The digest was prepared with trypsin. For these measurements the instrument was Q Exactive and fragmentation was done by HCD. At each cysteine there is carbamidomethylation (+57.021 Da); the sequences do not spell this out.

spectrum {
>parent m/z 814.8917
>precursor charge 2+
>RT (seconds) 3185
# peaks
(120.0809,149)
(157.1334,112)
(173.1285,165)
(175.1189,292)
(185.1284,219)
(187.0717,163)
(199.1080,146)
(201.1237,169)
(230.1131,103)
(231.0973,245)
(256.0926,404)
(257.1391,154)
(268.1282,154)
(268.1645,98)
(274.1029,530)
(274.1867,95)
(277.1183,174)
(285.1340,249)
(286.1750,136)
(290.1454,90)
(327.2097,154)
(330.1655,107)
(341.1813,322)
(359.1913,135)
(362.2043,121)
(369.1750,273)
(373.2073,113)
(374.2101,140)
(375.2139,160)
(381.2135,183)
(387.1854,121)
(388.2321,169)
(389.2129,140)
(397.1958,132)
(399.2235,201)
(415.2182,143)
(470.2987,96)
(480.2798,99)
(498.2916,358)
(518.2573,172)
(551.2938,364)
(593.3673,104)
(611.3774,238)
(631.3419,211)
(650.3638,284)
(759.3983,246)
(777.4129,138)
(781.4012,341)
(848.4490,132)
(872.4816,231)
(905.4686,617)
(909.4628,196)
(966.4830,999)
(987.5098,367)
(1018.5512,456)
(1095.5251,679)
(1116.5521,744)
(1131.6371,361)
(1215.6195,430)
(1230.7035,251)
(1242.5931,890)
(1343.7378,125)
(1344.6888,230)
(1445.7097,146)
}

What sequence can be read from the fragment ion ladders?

A neutral mass of 1627.769 Da follows from the precursor at m/z 814.8917 with charge 2+.

y ions: C-terminus first, starting mass water plus a proton (19.018):
y1 175.1189: +156.1011 = R
y2 274.1867: +99.0678 = V
y3 388.2321: +114.0454 = N
y4 551.2938: +163.0617 = Y
y5 650.3638: +99.0700 = V
y6 781.4012: +131.0374 = M
y7 909.4628: +128.0616 = Q
y8 966.4830: +57.0202 = G
y9 1095.5251: +129.0421 = E
y10 1242.5931: +147.0680 = F
Remaining mass between the last y ion and MH+: 386.18 = a gap, left open

The b ions, taken from the N-terminus, build up from a proton (1.007):
b ion 187.0717: +186.0644 = a gap that could be W, or A + D, or E + G
b ion 274.1029: +87.0312 = S
b ion 387.1854: +113.0825 = L/I

Putting the steps together: (186.0644 Da)SLFEGQMVYNVR. This is not a full sequence. L = Leu or Ile.

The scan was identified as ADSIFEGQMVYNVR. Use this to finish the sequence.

186.0644 = AD (calculated 186.064)
The whole peptide comes to 1627.766 Da, against 1627.769 measured.

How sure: firm, 99%
Peak labels:
ion	m/z
y8	966.4830
y10	1242.5931
y9	1095.5251
b3	274.1029
b3-H2O	256.0926
y4	551.2938
y6	781.4012
y1	175.1189
y5	650.3638
b4-H2O	369.1750
y7	909.4628
y3	388.2321
b2	187.0717
imm F	120.0809
a4	359.1913
b4	387.1854
y2	274.1867
Probably mixed in: LATEVEDLQLEVDR [z=2] - b2 185.1284, b3 286.1750, y2 290.1454, y3 389.2129, b4 415.2182, y4 518.2573, y5 631.3419, y6 759.3983, y7 872.4816, y8 987.5098, y9 1116.5521, y10 1215.6195, y12 1445.7097